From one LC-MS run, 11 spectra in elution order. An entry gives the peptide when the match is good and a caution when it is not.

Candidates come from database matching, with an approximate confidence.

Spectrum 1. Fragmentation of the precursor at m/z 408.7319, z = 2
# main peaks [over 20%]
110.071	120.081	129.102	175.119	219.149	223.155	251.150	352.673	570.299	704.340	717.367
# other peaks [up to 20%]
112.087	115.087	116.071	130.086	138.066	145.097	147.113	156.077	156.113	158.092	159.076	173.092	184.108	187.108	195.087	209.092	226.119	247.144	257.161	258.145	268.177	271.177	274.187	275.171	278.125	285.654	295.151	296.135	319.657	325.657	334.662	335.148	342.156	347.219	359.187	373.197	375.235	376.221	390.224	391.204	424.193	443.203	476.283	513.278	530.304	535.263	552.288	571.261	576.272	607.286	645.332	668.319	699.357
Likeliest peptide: unassigned

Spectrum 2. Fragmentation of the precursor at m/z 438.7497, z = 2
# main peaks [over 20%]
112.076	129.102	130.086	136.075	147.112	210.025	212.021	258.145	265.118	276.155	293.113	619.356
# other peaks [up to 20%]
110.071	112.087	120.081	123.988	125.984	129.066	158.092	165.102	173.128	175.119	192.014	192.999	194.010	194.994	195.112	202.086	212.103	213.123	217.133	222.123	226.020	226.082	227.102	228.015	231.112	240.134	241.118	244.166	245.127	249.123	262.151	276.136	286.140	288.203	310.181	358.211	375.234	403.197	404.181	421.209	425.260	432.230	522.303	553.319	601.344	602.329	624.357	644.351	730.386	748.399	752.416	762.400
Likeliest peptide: KEPFLSR 0.98
What each peak is: 112.09 immonium R-NH3, 120.08 immonium F, 158.09 y1-NH3, 175.12 y1, 240.13 b2-H2O, 241.12 b2-NH3, 245.13 y2-NH3, 258.15 b2, 262.15 y2, 310.18 y5^2, 358.21 y3-NH3, 375.23 y3, 522.30 y4, 601.34 y5-H2O, 602.33 y5-NH3, 619.36 y5, 730.39 y6-H2O, 748.40 y6
Likely co-fragmented peptide: REFQQAQHLR, 3+, precursor 438.23. Ions: 288.20 y2, 425.26 y3, 553.32 y4, 624.36 y5, 752.42 y6

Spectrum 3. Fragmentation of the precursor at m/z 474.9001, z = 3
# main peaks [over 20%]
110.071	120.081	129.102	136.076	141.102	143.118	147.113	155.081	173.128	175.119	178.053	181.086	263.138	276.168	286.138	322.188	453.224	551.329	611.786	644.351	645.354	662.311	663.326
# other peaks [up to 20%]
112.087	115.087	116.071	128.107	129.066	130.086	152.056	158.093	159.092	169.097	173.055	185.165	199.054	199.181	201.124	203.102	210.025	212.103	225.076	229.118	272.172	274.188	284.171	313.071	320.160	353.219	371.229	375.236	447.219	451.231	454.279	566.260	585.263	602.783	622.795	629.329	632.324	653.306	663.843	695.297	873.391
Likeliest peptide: VTERELEDEFR 0.95
What each peak is: 112.09 immonium R-NH3, 120.08 immonium F, 158.09 y1-NH3, 173.13 a2, 175.12 y1, 201.12 b2, 322.19 y2, 451.23 y3, 566.26 y4, 602.78 y9-H2O^2, 611.79 y9^2, 653.31 y10-H2O^2, 662.31 y10^2, 695.30 y5

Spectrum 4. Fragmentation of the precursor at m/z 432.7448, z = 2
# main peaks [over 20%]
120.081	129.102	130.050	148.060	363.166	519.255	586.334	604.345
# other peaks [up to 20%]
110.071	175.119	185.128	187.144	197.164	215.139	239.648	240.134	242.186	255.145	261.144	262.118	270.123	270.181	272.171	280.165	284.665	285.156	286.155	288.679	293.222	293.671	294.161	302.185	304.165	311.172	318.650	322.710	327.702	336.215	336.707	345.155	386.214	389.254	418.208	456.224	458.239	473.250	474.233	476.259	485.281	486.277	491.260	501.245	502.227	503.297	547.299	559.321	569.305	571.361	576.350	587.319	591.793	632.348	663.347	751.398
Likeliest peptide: FKGTGLLE 0.40
What each peak is: 120.08 immonium F, 130.05 y1-H2O, 148.06 y1, 261.14 y2, 293.67 b6-H2O^2, 294.16 b6-NH3^2, 473.25 b5-H2O, 474.23 b5-NH3, 491.26 b5, 576.35 a6, 586.33 b6-H2O, 587.32 b6-NH3, 604.35 b6

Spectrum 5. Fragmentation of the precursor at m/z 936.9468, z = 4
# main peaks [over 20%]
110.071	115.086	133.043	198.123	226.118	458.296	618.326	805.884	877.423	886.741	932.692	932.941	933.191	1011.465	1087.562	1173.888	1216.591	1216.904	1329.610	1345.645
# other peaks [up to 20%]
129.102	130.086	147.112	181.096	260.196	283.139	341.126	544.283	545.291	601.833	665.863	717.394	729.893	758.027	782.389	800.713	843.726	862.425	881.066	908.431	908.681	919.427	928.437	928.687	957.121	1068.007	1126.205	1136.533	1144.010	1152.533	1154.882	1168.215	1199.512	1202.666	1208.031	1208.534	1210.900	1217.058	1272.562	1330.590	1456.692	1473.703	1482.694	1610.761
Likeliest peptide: SQGPQQRPPLLQQC(cam)C(cam)NELHQEEPLC(cam)VC(cam)PTLK 0.99
What each peak is: 110.07 immonium H, 129.10 y1-H2O, 130.09 y1-NH3, 133.04 immonium C(cam), 147.11 y1, 198.12 internal-PQ-CO, 226.12 internal-PQ, 260.20 y2, 283.14 internal-QGP, 458.30 y4, 544.28 y9^2, 545.29 b10^2, 601.83 b11^2, 618.33 y5, 665.86 b12^2, 717.39 y6, 729.89 b13^2, 758.03 b19^3, 782.39 b7, 800.71 b20^3, 805.88 y13^2, 843.73 b21^3, 862.43 y14^2, 877.42 y7, 886.74 b22^3, 932.69 prec-NH3^4, 932.94 prec-NH3^4+i, 933.19 prec-NH3^4+2i, 1011.47 b17^2, 1068.01 b18^2, 1087.56 y9, 1136.53 b19^2, 1144.01 y18^2, 1199.51 y19-NH3^2, 1202.67 b11, 1208.03 y19^2, 1208.53 y19^2+i, 1329.61 b22^2, 1345.65 y11, 1473.70 y12, 1610.76 y13

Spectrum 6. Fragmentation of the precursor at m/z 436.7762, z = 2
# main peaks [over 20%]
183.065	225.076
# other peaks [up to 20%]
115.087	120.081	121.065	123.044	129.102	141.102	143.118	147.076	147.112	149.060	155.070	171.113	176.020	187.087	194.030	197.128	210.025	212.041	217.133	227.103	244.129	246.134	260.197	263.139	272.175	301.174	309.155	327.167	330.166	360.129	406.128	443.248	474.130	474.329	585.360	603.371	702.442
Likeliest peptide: GIVETILK 0.85
What each peak is: 129.10 y1-H2O, 143.12 a2, 147.11 y1, 171.11 b2, 260.20 y2, 474.33 y4, 585.36 y5-H2O, 603.37 y5, 702.44 y6

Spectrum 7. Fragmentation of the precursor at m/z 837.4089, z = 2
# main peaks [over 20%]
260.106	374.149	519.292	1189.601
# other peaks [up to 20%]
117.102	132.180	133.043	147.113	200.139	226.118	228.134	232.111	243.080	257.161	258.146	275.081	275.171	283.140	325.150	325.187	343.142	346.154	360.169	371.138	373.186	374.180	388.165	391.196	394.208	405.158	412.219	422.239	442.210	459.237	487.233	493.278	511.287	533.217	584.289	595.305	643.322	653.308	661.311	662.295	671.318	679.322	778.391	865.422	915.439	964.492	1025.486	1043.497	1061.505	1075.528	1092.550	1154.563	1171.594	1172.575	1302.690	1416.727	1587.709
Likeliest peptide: unidentified

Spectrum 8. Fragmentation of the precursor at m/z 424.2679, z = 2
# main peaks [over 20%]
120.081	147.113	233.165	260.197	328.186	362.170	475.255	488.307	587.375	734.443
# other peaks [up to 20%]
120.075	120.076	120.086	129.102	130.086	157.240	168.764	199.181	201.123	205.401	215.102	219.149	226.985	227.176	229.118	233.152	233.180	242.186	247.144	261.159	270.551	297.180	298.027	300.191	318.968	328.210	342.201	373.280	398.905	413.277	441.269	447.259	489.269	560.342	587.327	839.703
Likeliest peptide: LFVDILK 0.95
What each peak is: 120.08 immonium F, 129.10 y1-H2O, 130.09 y1-NH3, 147.11 y1, 199.18 internal-IL-CO, 201.12 internal-DI-CO, 215.10 internal-VD, 219.15 internal-FV-CO, 227.18 internal-IL, 229.12 internal-DI, 233.17 a2, 242.19 y2-H2O, 247.14 internal-FV, 260.20 y2, 261.16 b2, 328.19 internal-VDI, 342.20 internal-DIL, 362.17 internal-FVD, 373.28 y3, 441.27 internal-VDIL, 447.26 a4, 475.26 b4, 488.31 y4, 587.38 y5, 734.44 y6

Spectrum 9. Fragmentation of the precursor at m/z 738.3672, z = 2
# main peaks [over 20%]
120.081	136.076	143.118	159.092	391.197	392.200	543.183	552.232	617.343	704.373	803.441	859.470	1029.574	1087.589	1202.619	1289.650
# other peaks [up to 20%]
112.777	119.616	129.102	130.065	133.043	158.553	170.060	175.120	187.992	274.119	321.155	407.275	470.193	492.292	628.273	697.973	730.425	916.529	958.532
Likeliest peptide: WSDGNIVPDFIGR 0.99
What each peak is: 120.08 immonium F, 159.09 immonium W, 175.12 y1, 274.12 b2, 492.29 y4, 543.18 b5-NH3, 704.37 y6, 803.44 y7, 916.53 y8, 1087.59 y10, 1202.62 y11, 1289.65 y12

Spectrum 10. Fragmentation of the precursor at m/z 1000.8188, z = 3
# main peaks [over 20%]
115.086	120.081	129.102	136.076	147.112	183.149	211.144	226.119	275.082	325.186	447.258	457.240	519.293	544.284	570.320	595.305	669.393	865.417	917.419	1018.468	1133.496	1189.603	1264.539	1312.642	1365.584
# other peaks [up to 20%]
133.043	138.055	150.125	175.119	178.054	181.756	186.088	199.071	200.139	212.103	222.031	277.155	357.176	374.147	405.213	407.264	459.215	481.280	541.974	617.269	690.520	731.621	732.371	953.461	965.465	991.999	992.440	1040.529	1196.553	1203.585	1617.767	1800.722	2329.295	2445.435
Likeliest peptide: AGASAVLVADNVDEPLITMDTPEEDAASAK 0.90
What each peak is: 129.10 y1-H2O, 147.11 y1, 200.14 y2-H2O, 447.26 y5, 457.24 b6, 459.22 y9^2, 570.32 b7, 669.39 b8, 917.42 y9, 1018.47 y10, 1133.50 y11, 1264.54 y12, 1312.64 b14, 1365.58 y13

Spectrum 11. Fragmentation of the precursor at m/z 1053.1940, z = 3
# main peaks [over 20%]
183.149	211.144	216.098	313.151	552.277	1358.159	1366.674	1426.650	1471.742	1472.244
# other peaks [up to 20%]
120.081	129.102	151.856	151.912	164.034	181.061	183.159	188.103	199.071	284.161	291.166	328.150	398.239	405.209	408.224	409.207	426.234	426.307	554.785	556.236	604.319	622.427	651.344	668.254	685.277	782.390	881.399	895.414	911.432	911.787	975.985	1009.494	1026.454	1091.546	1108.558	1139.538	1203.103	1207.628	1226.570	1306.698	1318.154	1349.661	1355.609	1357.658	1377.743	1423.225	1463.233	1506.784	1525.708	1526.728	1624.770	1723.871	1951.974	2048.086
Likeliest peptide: SQPIPTENNEPVKVVVAESLDEMVFNSGK 0.99
What each peak is: 120.08 immonium F, 129.10 y1-H2O, 183.15 internal-PI-CO, 188.10 a2, 199.07 b2-NH3, 211.14 internal-PI, 216.10 b2, 291.17 y3, 313.15 b3, 328.15 internal-PTE, 398.24 a4, 405.21 y4, 408.22 b4-H2O, 409.21 b4-NH3, 426.23 b4, 426.31 internal-VKVV, 552.28 y5, 556.24 internal-PTENN, 622.43 internal-PVKVVV, 651.34 y6, 685.28 internal-PTENNE, 782.39 y7, 911.43 y8, 1026.45 y9, 1139.54 y10, 1203.10 y22^2, 1226.57 y11, 1318.15 y24^2, 1355.61 y12, 1357.66 y25-H2O^2, 1358.16 y25-NH3^2, 1366.67 y25^2, 1423.23 y26^2, 1426.65 y13, 1463.23 y27-NH3^2, 1471.74 y27^2, 1472.24 y27^2+i, 1525.71 y14, 2048.09 y19

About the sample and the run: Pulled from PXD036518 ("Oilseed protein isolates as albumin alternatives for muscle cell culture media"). The sample: organism: Brassica napus; material: rapeseed protein isolate; extract: alkaline extraction, acid precipitation, soluble at pH 7.2, ultrafiltration 3 kDa. The peptides come from proteins digested with trypsin. Instrument and fragmentation method: Orbitrap Exploris 480, HCD.